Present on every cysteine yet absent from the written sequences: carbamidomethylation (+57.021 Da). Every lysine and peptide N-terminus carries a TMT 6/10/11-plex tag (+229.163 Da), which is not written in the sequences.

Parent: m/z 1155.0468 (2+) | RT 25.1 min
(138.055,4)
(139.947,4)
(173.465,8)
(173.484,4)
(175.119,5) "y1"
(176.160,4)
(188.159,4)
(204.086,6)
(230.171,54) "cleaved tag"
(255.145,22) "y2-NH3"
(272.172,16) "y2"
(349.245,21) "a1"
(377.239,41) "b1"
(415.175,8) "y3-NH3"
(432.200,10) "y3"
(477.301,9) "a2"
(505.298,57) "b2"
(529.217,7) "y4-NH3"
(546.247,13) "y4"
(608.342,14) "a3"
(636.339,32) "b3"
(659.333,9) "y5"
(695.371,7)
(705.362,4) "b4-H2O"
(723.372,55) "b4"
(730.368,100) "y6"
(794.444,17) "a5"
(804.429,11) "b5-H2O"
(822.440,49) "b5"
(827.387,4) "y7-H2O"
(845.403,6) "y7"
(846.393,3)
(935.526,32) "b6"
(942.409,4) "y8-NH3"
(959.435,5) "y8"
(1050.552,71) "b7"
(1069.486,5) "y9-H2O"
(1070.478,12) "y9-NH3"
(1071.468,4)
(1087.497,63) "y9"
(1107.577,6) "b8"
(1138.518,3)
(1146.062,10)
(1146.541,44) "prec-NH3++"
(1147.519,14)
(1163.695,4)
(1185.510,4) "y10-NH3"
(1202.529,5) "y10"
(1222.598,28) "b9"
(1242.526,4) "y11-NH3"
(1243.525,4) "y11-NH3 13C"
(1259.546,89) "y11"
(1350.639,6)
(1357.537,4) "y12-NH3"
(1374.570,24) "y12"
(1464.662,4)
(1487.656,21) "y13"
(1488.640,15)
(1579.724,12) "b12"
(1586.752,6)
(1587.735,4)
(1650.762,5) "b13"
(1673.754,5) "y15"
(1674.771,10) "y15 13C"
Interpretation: FQMSVIN[+0.9840]GDQNDAINCPR 99%
Formula: C93[13C]4H154N27[15N]O33S2; Backbone bonds with an ion: 17 of 17; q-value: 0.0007; Precursor neutral mass: 2308.079 Da

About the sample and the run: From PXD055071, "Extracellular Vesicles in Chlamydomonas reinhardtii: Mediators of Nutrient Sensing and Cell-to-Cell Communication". Biological source: Chlamydomonas reinhardtii. Cleaved with trypsin. Mass spectrometer: Orbitrap Fusion. Fragmentation method: HCD.